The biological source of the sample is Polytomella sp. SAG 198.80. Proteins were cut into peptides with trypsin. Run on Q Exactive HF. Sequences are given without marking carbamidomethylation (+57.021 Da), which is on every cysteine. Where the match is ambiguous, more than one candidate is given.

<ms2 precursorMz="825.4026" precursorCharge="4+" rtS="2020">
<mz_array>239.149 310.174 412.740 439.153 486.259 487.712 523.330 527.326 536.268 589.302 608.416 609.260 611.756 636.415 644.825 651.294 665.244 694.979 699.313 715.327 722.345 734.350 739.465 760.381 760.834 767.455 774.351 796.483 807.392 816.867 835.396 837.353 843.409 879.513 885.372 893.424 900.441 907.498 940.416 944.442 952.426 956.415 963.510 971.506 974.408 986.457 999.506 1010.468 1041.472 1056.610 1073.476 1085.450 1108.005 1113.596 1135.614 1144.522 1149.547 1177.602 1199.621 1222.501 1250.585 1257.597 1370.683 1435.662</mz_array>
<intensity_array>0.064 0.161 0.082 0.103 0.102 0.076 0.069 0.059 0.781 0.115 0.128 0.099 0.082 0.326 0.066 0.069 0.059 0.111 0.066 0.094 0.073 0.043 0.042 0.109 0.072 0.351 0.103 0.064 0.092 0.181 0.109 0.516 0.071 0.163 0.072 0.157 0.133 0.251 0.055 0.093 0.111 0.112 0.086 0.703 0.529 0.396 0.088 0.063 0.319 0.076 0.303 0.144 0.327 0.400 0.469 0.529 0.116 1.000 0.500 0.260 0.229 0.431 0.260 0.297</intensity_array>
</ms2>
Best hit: VR(me)PIGVMGM(ox)LDQGEGDDKLIAVHADDPEYK, 55%; or anything else, 45%
Observed mass: 3297.581 Da
Peaks accounted for: 536.268 y4, 971.506 b9, 1144.522 y10, 974.408 y8, 837.353 y7, 1199.621 b11, 1135.614 b11-CH4SO, 1257.597 y11, 986.457 y18²⁺, 767.455 b7, 1108.005 y20²⁺, 636.415 b6, 1041.472 y19-H2O²⁺, 1073.476 y9, 1370.683 y12, 310.174 y2, 893.424 y16²⁺, 608.416 a6, 956.415 y8-H2O, 439.153 internal-HADD, 486.259 b9²⁺, 807.392 y14²⁺, 412.740 b8²⁺, 487.712 y8²⁺, 843.409 b16²⁺, 651.294 y5, 1010.468 y28³⁺, 940.416 y26³⁺